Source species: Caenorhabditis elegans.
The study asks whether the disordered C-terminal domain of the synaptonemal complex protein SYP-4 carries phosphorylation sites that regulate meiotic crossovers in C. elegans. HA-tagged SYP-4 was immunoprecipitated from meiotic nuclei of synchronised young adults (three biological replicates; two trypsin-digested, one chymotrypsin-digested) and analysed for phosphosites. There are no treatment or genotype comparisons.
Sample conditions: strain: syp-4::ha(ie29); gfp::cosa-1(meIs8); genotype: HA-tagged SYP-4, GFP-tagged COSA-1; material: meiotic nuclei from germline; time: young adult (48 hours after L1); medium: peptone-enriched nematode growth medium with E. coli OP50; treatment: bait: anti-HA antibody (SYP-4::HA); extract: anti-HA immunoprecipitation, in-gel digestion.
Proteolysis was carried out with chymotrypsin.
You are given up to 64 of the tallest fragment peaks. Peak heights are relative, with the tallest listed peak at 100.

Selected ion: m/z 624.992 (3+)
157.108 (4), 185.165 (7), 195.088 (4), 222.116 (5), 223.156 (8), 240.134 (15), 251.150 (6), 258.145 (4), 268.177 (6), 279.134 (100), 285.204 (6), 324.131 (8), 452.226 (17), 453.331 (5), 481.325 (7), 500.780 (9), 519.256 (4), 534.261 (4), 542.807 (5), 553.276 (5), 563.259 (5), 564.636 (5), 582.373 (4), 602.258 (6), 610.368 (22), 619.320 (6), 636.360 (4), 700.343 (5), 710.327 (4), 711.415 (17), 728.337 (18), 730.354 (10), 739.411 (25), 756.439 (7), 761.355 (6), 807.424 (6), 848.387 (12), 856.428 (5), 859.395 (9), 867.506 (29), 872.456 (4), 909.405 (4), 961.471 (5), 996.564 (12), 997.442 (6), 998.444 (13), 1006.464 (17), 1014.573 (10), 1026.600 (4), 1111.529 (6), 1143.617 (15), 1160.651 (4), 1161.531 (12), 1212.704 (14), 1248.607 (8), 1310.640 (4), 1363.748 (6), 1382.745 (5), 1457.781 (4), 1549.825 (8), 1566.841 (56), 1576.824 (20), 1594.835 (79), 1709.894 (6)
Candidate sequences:
1. RKPVEEKFEKEGHPY | almost certain
Modifications: none
Matched intensity: 69%
Protein match: Probable methylcrotonoyl-CoA carboxylase beta chain, mitochondrial (mccc-2, P34385)
Location: 551-565
Taxon: Caenorhabditis elegans
Observed mass: 1871.954 Da
Order not shown by the fragments: R1-K2, P3-V4, E11-G12, P14-Y15
Identified fragments: 279.134 -> y2 | 602.258 -> y5 | 730.354 -> y6 | 859.395 -> y7 | 1006.464 -> y8 | 285.204 -> b2 | 481.325 -> b4 | 610.368 -> b5 | 739.411 -> b6 | 867.506 -> b7 | 1014.573 -> b8 | 1143.617 -> b9 | 636.360 -> b10²⁺ | 1457.781 -> b12 | 1594.835 -> b13 | 268.177 -> b2-NH3 | 996.564 -> b8-H2O | 1382.745 -> b11-H2O | 1576.824 -> b13-H2O | 453.331 -> a4 | 582.373 -> a5 | 711.415 -> a6 | 1566.841 -> a13 | 619.320 -> precursor-NH3³⁺ | 195.088 -> internal GH | 240.134 -> internal EK-H2O | 258.145 -> internal EK | 324.131 -> internal EGH | 452.226 -> internal KEGH | 534.261 -> internal EEKF